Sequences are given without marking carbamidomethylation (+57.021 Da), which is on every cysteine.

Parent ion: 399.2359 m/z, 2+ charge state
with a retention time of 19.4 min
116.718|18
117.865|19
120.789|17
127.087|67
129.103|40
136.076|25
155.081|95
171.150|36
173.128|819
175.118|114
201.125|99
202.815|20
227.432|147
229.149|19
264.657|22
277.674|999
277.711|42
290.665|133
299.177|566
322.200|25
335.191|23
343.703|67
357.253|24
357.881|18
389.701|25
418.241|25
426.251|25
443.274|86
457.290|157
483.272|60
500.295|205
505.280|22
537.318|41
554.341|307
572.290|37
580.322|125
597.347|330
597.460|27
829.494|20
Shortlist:
- SLPGPK(+43.01)R - 90%
Modifications: carbamylation on K6 | Calculated monoisotopic mass: 796.4555 Da | Intensity explained: 55% | Bond coverage: 4 of 6 | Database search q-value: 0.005 | Protein's organism: Homo sapiens | Measured neutral mass: 796.457 Da | Residues the ladder does not order: S1-L2, P5-K6
Fragment annotation: 173.13 is a2 | 299.18 is y5 2+ | 597.35 is y5 | 500.30 is y4 | 290.67 is y5-NH3 2+ | 580.32 is y5-NH3 | 175.12 is y1 | 201.13 is b2 | 155.08 is internal-PG | 443.27 is y3 | 127.09 is internal-PG-CO | 483.27 is y4-NH3 | 426.25 is y3-NH3

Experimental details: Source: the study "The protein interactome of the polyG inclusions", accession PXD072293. The sample material stems from Homo sapiens. Conditions of this sample: strain: HEK293T; material: cells; genotype: nuclear polyG-EGFP overexpression; treatment: transfection with polyG-EGFP plasmid; time: 48 hours post transfection; extract: purified sarcosyl-insoluble inclusion fraction. The protease here was trypsin. Peptides were fragmented with HCD and the spectra were recorded on timsTOF Pro.